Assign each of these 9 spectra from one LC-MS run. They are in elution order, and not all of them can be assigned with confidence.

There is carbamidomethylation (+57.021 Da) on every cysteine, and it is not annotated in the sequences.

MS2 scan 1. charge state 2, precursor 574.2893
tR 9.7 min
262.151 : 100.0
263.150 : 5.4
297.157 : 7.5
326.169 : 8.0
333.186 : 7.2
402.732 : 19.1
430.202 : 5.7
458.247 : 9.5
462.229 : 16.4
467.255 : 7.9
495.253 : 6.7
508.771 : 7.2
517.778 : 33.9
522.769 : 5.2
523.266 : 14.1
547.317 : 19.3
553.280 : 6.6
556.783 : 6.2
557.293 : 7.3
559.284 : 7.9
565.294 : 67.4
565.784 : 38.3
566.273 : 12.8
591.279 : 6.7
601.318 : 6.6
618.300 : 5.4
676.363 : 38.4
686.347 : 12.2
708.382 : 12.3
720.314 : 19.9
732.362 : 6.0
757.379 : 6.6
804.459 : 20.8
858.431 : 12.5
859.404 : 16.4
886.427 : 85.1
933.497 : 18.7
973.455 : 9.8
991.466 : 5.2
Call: no peptide assigned
Seems to contain ions of: LTEKETLASR [z=2] - 262.151 is y_2, 333.186 is y_3, 547.317 is y_5, 601.318 is b_5, 676.363 is y_6, 804.459 is y_7, 933.497 is y_8

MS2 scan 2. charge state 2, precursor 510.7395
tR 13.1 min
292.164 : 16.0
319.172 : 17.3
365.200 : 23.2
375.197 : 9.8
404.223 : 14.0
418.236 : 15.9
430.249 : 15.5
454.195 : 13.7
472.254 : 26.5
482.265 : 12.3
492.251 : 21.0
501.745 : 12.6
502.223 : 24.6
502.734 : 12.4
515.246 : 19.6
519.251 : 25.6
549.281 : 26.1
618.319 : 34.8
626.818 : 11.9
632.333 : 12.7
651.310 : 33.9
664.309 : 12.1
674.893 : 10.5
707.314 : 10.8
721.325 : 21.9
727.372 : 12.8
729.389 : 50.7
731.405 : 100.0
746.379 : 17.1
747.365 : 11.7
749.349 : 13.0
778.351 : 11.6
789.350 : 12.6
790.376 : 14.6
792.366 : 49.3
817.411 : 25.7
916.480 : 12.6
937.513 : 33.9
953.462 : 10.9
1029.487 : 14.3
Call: EVAGDMVSGR [good]
Theoretical neutral mass: 1019.4706 Da | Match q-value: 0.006 | Order not shown by the fragments: E1-V2, G9-R10
Identified fragments: 792.366 is y_8, 549.281 is y_5, 502.223 is p-NH3^2+, 721.325 is y_7, 319.172 is y_3, 418.236 is y_4, 454.195 is b_5-H2O, 501.745 is p-H2O^2+, 789.350 is b_8, 664.309 is y_6

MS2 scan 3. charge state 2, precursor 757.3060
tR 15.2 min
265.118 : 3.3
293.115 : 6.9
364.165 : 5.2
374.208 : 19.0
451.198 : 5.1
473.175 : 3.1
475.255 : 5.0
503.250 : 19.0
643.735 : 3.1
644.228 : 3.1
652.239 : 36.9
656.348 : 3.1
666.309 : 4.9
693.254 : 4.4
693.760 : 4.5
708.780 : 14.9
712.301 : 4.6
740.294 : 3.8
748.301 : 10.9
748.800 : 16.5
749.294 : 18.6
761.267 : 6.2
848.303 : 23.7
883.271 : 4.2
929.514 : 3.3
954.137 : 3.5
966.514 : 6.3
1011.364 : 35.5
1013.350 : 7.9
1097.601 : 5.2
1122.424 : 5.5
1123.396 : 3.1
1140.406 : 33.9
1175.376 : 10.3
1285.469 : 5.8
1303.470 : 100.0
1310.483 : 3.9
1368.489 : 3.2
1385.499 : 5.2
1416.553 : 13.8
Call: not identified

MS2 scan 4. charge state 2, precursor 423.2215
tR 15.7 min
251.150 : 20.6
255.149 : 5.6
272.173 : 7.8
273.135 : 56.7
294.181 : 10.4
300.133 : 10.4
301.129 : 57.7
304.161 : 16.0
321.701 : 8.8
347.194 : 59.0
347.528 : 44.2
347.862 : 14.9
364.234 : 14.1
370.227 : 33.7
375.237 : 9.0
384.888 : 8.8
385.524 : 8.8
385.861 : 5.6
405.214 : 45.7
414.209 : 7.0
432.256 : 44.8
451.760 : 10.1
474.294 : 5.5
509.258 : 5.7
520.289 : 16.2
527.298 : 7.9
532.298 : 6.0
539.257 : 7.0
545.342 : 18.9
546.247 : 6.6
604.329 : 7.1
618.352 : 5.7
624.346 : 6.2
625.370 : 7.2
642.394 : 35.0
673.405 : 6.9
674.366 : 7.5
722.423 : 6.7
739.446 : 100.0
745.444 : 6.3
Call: unidentified
Seems to contain ions of: LIHYPPLKER [z=3] - 304.161 is y_2, 364.234 is b_3, 432.256 is y_3, 527.298 is b_4, 545.342 is y_4, 624.346 is b_5, 642.394 is y_5, 739.446 is y_6

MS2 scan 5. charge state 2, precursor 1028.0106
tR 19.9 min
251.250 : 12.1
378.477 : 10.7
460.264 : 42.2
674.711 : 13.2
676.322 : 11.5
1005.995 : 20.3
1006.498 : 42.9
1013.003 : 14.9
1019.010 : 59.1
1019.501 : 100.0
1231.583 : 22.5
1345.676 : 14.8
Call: not identified

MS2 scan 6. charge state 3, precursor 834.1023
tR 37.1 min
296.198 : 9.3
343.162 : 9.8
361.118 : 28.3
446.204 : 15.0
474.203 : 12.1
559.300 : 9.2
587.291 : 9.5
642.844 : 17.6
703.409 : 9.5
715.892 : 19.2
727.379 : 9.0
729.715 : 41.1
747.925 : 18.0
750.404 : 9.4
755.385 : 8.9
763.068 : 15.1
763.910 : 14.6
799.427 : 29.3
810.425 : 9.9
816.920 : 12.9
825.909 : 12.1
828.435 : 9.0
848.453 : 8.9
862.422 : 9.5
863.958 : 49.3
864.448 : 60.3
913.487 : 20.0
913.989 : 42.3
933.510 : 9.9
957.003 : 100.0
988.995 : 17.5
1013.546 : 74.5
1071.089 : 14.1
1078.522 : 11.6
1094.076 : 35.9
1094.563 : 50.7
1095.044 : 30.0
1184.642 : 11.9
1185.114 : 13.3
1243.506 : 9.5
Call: unassigned

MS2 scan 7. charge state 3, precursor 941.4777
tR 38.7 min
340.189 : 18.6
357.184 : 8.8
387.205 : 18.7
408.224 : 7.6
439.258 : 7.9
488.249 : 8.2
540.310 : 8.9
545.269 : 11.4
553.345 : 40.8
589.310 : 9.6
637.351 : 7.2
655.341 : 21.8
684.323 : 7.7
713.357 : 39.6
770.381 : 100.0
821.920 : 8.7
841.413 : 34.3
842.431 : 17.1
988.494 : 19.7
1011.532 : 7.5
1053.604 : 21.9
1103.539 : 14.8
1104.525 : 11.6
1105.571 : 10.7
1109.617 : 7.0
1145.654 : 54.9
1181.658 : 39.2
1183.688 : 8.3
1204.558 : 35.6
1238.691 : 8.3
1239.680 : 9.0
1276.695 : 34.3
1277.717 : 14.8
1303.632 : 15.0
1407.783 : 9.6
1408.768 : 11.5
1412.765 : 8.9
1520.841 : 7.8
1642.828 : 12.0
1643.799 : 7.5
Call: no reliable match

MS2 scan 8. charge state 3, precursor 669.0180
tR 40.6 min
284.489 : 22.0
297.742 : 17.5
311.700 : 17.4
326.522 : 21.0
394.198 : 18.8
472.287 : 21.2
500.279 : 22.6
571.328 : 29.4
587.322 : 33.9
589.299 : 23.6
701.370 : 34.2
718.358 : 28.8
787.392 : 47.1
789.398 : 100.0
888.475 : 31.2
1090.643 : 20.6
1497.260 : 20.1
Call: LPPYMVPATFVAMDSLPR [good]
Theoretical neutral mass: 2004.0213 Da | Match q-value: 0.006 | Order not shown by the fragments: L1-V6, P7-F10, S15-R18
Identified fragments: 789.398 is y_7, 701.370 is b_6, 587.322 is y_5, 888.475 is y_8, 718.358 is y_6, 472.287 is y_4

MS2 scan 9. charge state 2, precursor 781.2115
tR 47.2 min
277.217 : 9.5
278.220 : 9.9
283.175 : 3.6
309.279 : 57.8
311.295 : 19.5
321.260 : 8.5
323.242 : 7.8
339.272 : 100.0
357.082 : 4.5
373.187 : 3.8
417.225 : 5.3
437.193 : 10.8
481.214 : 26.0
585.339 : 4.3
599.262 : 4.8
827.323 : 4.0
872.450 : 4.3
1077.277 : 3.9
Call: no confident match

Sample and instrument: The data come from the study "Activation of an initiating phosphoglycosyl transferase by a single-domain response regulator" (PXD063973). Sample source (organism): Myxococcus xanthus DK 1622. Experimental condition: strain: DK1622 background; material: cells. Proteins were digested with trypsin. Peptides were fragmented with HCD and the spectra were recorded on Orbitrap Exploris 480.